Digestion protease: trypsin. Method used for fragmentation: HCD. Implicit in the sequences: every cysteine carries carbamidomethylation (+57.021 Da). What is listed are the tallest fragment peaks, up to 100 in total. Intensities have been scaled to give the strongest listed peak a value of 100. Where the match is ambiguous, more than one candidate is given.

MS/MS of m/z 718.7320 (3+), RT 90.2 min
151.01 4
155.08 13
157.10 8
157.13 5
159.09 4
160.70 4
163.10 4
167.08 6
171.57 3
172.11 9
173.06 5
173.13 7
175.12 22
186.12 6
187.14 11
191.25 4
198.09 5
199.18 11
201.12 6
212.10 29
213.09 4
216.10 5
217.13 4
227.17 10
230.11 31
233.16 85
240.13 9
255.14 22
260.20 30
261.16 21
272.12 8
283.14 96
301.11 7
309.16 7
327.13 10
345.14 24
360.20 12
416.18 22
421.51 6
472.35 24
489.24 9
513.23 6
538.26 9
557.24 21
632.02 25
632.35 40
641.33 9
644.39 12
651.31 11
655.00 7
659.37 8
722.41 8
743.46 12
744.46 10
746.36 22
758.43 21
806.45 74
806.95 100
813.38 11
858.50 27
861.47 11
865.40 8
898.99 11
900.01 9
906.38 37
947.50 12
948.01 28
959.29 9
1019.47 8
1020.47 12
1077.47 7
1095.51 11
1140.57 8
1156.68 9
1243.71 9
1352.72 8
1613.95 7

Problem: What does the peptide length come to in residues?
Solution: 21 residues in total.

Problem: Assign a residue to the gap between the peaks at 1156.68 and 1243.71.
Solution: That is a gap of 87.03, so it matches serine (S) (residue mass 87.03).

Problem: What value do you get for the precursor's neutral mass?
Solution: Taking the proton mass 1.00728 off the m/z and then multiplying by 3 gives 2153.174 Da.

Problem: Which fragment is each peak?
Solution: 260.20 [y2], 187.14 [y3²⁺], 472.35 [y4], 644.39 [y6], 743.46 [y7], 858.50 [y8], 1156.68 [y11], 1243.71 [y12], 722.41 [y14²⁺], 806.45 [y16²⁺], 898.99 [y18²⁺], 947.50 [y19²⁺], 632.02 [y19³⁺], 261.16 [b2], 948.01 [b19²⁺], 861.47 [y17-H2O²⁺], 233.16 [a2], 240.13 [internal PAA], 272.12 [internal AAE], 283.14 [internal PGQ], 345.14 [internal AESG], 513.23 [internal PAAESG], 632.35 [y19³⁺ M+1], 806.95 [y16²⁺ M+1]

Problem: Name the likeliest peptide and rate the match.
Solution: LFPGQPAAESGKIDVGDVILK
Match confidence: 99%